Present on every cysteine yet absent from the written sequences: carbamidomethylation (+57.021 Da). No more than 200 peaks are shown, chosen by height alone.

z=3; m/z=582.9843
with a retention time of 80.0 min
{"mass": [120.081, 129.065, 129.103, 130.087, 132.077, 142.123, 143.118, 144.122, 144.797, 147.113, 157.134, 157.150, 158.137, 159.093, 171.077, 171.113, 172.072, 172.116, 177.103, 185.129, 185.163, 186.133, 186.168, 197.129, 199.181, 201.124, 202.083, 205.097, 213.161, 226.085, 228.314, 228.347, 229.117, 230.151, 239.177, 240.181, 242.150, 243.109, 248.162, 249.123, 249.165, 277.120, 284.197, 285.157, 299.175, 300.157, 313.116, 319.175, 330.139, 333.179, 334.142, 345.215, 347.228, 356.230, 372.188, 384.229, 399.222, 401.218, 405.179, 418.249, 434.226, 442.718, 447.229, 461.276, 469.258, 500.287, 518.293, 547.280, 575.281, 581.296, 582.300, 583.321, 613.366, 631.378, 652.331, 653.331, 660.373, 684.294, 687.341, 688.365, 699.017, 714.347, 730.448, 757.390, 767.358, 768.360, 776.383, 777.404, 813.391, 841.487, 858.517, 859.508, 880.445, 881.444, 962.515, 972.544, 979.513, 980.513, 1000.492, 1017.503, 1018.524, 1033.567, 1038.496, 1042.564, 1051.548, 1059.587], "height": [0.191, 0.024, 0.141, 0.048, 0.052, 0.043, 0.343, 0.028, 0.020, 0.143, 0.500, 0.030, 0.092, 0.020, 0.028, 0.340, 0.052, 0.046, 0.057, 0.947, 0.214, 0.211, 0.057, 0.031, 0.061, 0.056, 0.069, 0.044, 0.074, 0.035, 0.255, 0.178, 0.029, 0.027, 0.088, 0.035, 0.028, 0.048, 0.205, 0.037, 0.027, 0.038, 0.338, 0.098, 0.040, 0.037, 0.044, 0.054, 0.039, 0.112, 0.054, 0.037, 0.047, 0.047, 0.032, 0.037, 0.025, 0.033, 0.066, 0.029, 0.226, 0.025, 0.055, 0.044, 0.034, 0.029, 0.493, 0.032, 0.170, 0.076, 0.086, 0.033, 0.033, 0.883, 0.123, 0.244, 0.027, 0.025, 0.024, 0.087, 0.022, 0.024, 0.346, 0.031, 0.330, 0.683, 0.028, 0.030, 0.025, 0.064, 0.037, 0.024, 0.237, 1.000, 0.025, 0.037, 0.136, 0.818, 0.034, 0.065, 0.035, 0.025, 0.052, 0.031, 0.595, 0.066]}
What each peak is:
120.08: immonium F
129.10: y(1)-H2O
130.09: y(1)-NH3
143.12: a(2)
144.12: a(2) 13C
147.11: y(1)
171.11: b(2)
172.12: b(2) 13C
230.15: y(2)-H2O
242.15: b(3)
248.16: y(2)
249.17: y(2) 13C
285.16: internal-IGN
299.18: b(4)
330.14: internal-SNQ
334.14: internal-GFE
347.23: y(3)
372.19: internal-GNVT
405.18: internal-AGFE
461.28: y(4)
500.29: y(5)-H2O
518.29: y(5)
575.28: b(6)
613.37: y(6)-H2O
631.38: y(6)
660.37: a(7)
688.37: b(7)
730.45: y(7)
757.39: b(8)-H2O
841.49: y(8)-NH3
858.52: y(8)
972.54: y(9)
1000.49: b(10)-NH3
1017.50: b(10)
1042.56: y(10)-NH3
1059.59: y(10)
Leading candidate: VAAGFELSNQVIGNVTK
ID confidence: 99%
Modified residues: none | Formula: C77H127N21O25 | Monoisotopic mass: 1745.9312 Da | Matched intensity: 32% | Bonds covered: 14 of 16 | Neutral mass: 1745.931 Da
Likely co-fragmented peptide: IAVLDAFTGEK/2 at m/z 582.32, with b(2) 185.13, b(3) 284.20, y(3) 333.18, y(4) 434.23, y(5) 581.30, y(6) 652.33, y(7) 767.36, y(8) 880.45, y(9) 979.51

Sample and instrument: Biological source: Kingella kingae PYKK081. Pili sheared from plate-grown bacteria, ultracentrifuged and ammonium sulfate precipitated; PreOmics iST in-solution LysC/trypsin digestion; nano UPLC on Orbitrap Exploris 480, data-dependent acquisition; MaxQuant search. Experimental condition: strain: KK03; genotype: wild type; material: purified type IV pili; medium: chocolate agar. The enzyme used for digestion was trypsin. Which instrument? Orbitrap Exploris 480.